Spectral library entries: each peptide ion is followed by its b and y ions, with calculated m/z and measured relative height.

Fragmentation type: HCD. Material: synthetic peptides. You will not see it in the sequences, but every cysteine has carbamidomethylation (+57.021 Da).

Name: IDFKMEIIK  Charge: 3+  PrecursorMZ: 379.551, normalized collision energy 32
BEGIN PEAKS
147.11 | 100 "y1+"
229.12 | 10 "b2+"
260.20 | 56 "y2+"
373.28 | 20 "y3+"
381.23 | 20 "y6++"
454.77 | 19 "y7++"
502.32 | 13 "y4+"
504.28 | 5 "b4+"
512.28 | 6 "y8++"
633.36 | 64 "y5+"
761.46 | 31 "y6+"
764.36 | 14 "b6+"
END PEAKS

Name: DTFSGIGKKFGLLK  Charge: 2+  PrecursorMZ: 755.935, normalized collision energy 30
BEGIN PEAKS
147.11 | 64 "y1+"
217.08 | 42 "b2+"
260.20 | 59 "y2+"
364.15 | 13 "b3+"
373.28 | 7 "y3+"
430.30 | 21 "y4+"
451.18 | 20 "b4+"
502.34 | 9 "y9++"
508.20 | 25 "b5+"
530.85 | 32 "y10++"
574.36 | 79 "y11++"
577.37 | 30 "y5+"
621.29 | 18 "b6+"
626.34 | 6 "b12++"
647.90 | 92 "y12++"
682.88 | 24 "b13++"
698.42 | 62 "y13++"
705.47 | 36 "y6+"
833.56 | 15 "y7+"
890.58 | 100 "y8+"
934.50 | 10 "b9+"
1003.67 | 23 "y9+"
1060.69 | 57 "y10+"
1081.57 | 8 "b10+"
1138.59 | 8 "b11+"
1147.72 | 58 "y11+"
1251.67 | 20 "b12+"
1294.79 | 13 "y12+"
1364.76 | 8 "b13+"
END PEAKS

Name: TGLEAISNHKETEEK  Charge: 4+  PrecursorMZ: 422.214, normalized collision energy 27
BEGIN PEAKS
147.11 | 8 "y1+"
159.08 | 14 "b2+"
272.16 | 9 "b3+"
276.16 | 14 "y2+"
367.84 | 4 "y9+++"
382.20 | 2 "y6++"
401.20 | 9 "b4+"
405.20 | 2 "y3+"
405.54 | 5 "y10+++"
429.22 | 4 "y11+++"
450.72 | 14 "y7++"
472.24 | 17 "b5+"
506.25 | 6 "y4+"
507.75 | 11 "y8++"
509.93 | 5 "y13+++"
528.93 | 5 "y14+++"
551.26 | 100 "y9++"
607.80 | 33 "y10++"
635.29 | 11 "y5+"
643.32 | 56 "y11++"
707.84 | 49 "y12++"
763.38 | 10 "y6+"
764.39 | 3 "y13++"
900.44 | 5 "y7+"
1014.49 | 2 "y8+"
1101.52 | 3 "y9+"
END PEAKS

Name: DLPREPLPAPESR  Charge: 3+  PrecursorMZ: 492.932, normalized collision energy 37
BEGIN PEAKS
175.12 | 10 "y1+"
229.12 | 10 "b2+"
244.63 | 23 "y4++"
262.15 | 40 "y2+"
306.16 | 2 "b5++"
328.67 | 11 "y6++"
354.69 | 4 "b6++"
391.19 | 9 "y3+"
482.27 | 5 "b4+"
488.25 | 89 "y4+"
559.28 | 23 "y5+"
576.31 | 3 "y10++"
611.31 | 31 "b5+"
624.84 | 39 "y11++"
656.34 | 100 "y6+"
708.37 | 19 "b6+"
821.45 | 31 "b7+"
866.47 | 4 "y8+"
989.54 | 1 "b9+"
995.52 | 2 "y9+"
END PEAKS

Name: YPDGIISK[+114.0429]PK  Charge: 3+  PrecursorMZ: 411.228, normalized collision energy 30
BEGIN PEAKS
147.11 | 10 "y1+"
244.17 | 100 "y2+"
261.12 | 4 "b2+"
343.71 | 2 "y5++"
376.15 | 5 "b3+"
433.17 | 31 "b4+"
486.30 | 17 "y3+"
534.81 | 3 "y9++"
546.26 | 44 "b5+"
573.34 | 85 "y4+"
659.34 | 6 "b6+"
686.42 | 18 "y5+"
746.37 | 2 "b7+"
799.50 | 2 "y6+"
856.53 | 3 "y7+"
971.55 | 3 "y8+"
END PEAKS

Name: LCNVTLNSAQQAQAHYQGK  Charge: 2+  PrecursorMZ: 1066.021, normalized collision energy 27
BEGIN PEAKS
204.13 | 13 "y2+"
274.12 | 49 "b2+"
332.19 | 40 "y3+"
388.16 | 62 "b3+"
487.23 | 58 "b4+"
495.26 | 65 "y4+"
588.28 | 27 "b5+"
632.32 | 62 "y5+"
701.37 | 27 "b6+"
703.35 | 51 "y6+"
772.38 | 7 "y14++"
815.41 | 27 "b7+"
822.91 | 29 "y15++"
831.41 | 40 "y7+"
872.44 | 20 "y16++"
902.44 | 65 "b8+"
929.46 | 49 "y17++"
973.48 | 11 "b9+"
992.97 | 7 "b18++"
1009.48 | 11 "y18++"
1030.51 | 35 "y9+"
1101.54 | 13 "b10+"
1158.57 | 49 "y10+"
1229.60 | 56 "y11+"
1300.63 | 15 "b12+"
1316.63 | 73 "y12+"
1428.69 | 9 "b13+"
1430.68 | 100 "y13+"
1499.73 | 11 "b14+"
1543.76 | 44 "y14+"
1636.79 | 16 "b15+"
1644.81 | 60 "y15+"
1743.88 | 9 "y16+"
1799.85 | 16 "b16+"
1857.92 | 9 "y17+"
END PEAKS

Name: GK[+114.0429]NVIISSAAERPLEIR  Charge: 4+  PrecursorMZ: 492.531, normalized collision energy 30
BEGIN PEAKS
175.12 | 6 "y1+"
257.14 | 2 "b4++"
288.20 | 19 "y2+"
300.17 | 3 "b2+"
313.68 | 1 "b5++"
392.25 | 5 "y6++"
414.21 | 10 "b3+"
456.77 | 3 "y7++"
457.26 | 1 "b8++"
492.29 | 30 "y8++"
492.78 | 14 "b9++"
513.28 | 27 "b4+"
527.80 | 19 "y9++"
528.30 | 9 "b10++"
571.32 | 27 "y10++"
614.84 | 100 "y11++"
626.36 | 26 "b5+"
627.38 | 11 "y5+"
671.38 | 84 "y12++"
727.92 | 14 "y13++"
739.45 | 3 "b6+"
END PEAKS